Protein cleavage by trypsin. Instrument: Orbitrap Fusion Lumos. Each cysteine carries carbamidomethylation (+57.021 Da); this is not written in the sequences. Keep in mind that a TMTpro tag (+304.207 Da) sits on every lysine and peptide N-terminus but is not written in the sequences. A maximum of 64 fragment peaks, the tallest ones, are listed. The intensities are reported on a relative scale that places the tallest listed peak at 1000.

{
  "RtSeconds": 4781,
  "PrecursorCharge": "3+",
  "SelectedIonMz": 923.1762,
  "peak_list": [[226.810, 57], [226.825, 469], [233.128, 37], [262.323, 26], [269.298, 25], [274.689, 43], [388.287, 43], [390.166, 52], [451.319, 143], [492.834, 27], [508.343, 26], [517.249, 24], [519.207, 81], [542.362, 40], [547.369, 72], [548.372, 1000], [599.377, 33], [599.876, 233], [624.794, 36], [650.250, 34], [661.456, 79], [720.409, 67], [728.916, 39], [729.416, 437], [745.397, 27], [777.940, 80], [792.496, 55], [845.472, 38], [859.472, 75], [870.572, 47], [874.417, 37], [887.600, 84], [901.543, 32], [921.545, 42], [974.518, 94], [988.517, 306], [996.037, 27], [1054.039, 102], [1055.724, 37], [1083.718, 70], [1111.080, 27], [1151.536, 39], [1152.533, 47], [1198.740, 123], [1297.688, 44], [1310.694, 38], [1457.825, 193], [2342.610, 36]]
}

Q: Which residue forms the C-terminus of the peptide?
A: Lysine, K.

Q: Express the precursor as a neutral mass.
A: Evaluating 3 × (m/z − 1.00728) gives 2766.507 Da.

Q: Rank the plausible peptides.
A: RLVITPVDGSDPYEEMIPK
Confidence: very strong

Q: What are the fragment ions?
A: y2++ (274.689); PYE internal (390.166); y1 (451.319); b6++ (492.834); PYEE internal (519.207); b7++ (542.362); y2 (548.372); b8++ (599.876); PYEEM internal (650.250); y3 (661.456); b11-H2O++ (720.409); b11++ (729.416); b12++ (777.940); y4 (792.496); b13++ (859.472); b5-NH3 (870.572); b5 (887.600); y5 (921.545); b15++ (988.517); b16++ (1054.039); a7 (1055.724); b7 (1083.718); b8 (1198.740); y8 (1310.694); b11 (1457.825)

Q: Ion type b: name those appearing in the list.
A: b5, b6, b7, b8, b11, b12, b13, b15 and b16.

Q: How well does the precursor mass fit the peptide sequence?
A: Calculated m/z: 923.1780; error: -2.0 ppm.

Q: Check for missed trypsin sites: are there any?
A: Uncut after R1; total 1.

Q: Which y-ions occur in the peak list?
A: y1, y2, y3, y4, y5 and y8.